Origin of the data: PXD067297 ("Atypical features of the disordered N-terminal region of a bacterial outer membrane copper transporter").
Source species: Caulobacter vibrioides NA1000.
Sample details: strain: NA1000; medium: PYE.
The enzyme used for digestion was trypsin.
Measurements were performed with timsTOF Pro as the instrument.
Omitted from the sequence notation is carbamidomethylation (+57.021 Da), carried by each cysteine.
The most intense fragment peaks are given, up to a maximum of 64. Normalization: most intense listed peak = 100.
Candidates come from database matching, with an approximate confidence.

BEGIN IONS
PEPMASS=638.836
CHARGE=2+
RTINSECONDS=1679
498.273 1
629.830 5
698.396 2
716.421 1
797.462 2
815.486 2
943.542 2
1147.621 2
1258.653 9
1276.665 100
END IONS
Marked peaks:
943.542  y8
1147.621  y10 +GF
498.273  y4-NH3
698.396  y6-NH3
797.462  y7-NH3
629.830  precursor-H2O++
1276.665  precursor
Candidate sequences: {"EGFEVSISRPR": 0.60}
Precursor neutral mass: 1275.657 Da